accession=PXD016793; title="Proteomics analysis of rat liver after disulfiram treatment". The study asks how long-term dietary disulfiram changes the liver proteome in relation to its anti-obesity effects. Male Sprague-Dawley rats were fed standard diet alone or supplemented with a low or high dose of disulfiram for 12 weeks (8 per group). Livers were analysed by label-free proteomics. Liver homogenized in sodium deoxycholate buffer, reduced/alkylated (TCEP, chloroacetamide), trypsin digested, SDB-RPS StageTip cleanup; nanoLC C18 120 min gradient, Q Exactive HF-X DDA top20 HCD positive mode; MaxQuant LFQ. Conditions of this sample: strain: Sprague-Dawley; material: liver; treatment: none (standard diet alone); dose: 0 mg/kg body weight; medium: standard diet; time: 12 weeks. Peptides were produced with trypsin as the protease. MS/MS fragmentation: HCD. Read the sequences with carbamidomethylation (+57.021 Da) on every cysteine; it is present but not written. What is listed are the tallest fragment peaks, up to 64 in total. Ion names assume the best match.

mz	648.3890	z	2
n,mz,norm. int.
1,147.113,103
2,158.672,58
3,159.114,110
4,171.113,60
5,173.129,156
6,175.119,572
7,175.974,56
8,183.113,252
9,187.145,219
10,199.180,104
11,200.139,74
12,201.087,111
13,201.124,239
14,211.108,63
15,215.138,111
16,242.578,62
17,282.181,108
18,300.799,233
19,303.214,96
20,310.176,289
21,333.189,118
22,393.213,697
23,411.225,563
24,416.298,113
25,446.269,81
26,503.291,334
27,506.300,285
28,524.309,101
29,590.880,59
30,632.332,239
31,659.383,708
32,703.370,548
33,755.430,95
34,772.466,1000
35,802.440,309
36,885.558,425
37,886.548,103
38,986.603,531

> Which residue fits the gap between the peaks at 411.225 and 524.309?
Taking the difference yields 113.084, in agreement with leucine or isoleucine (L/I), residue mass 113.084.

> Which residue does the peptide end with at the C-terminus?
It is arginine (R).

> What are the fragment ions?
175.119: y1 +R; 303.214: y2 +K; 416.298: y3 +L; 659.383: y5 +NE; 772.466: y6 +L; 885.558: y7 +L; 986.603: y8 +T; 211.108: b2 +[-17.0265]-QV; 310.176: b3 +V; 411.225: b4 +T; 524.309: b5 +L; 393.213: b4-H2O; 506.300: b5-H2O; 183.113: a2; 282.181: a3; 173.129: internal VT-CO; 187.145: internal TL-CO; 201.124: internal VT; 215.138: internal TL

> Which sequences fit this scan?
[-17.0265]-QVVTLLNELKR, probability 99%
Further peaks fit a co-eluting peptide: DTNGENIAESLVAEGLASR, charge 3, m/z 649.32; its peaks: 333.189: y3; 503.291: y5; 632.332: y6; 703.370: y7; 802.440: y8